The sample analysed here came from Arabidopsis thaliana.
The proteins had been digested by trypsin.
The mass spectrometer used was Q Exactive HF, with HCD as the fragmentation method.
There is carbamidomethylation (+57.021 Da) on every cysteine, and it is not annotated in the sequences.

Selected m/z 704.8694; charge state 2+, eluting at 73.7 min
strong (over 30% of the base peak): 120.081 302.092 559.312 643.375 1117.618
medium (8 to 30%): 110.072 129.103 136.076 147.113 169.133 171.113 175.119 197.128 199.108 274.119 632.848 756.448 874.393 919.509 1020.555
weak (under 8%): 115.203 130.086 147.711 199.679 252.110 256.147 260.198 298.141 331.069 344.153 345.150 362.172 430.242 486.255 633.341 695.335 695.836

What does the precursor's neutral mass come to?
1407.724 Da, calculated as (m/z − 1.00728) × 2.

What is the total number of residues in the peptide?
12 residues.

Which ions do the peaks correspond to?
147.113 (y1) | 430.242 (y3) | 643.375 (y5) | 756.448 (y6) | 919.509 (y7) | 1020.555 (y8) | 1117.618 (y9) | 559.312 (y9++) | 632.848 (y10++) | 129.103 (y1-H2O) | 130.086 (y1-NH3) | 274.119 (b3-H2O) | 171.113 (int LG) | 199.108 (int PT) | 362.172 (int PTY) | 120.081 (imm F) | 136.076 (imm Y)

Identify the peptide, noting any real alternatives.
GSFPTYLGRPWK
Conf.: almost certain

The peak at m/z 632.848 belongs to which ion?
m/z 632.848 = y10++; the last 10 residues (FPTYLGRPWK), charge 2+.

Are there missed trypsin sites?
The peptide contains none.

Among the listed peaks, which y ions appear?
y1, y3, y5, y6, y7, y8, y9 and y10.